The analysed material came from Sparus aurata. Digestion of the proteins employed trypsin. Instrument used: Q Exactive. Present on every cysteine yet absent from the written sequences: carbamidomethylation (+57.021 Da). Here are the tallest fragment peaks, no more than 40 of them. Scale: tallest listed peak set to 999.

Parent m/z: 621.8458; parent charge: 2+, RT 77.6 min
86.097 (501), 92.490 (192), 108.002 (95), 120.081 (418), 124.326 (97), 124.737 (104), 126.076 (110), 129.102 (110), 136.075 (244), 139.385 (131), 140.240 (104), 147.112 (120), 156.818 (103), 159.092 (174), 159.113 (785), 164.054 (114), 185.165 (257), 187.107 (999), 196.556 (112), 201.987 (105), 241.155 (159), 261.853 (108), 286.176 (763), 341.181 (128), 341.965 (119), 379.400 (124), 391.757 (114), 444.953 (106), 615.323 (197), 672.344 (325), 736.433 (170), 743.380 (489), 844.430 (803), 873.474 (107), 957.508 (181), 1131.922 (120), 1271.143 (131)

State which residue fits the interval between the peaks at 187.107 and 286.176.
The separation is 99.069, consistent with valine (V) at residue mass 99.068.

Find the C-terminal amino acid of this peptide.
Lysine (K)

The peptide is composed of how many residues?
The peptide has 12 residues.

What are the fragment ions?
ion	m/z
y1 +K	147.112
y5	615.323
y6 +G	672.344
y7 +A	743.380
y8 +T	844.430
y9 +I	957.508
b2 +SV	187.107
b3 +V	286.176
y1-H2O	129.102
a2	159.113
immonium L/I	86.097
immonium W	159.092

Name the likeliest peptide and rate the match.
* SVVITAGPWANK (confidence 0.99)

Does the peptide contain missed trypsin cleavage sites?
No, none.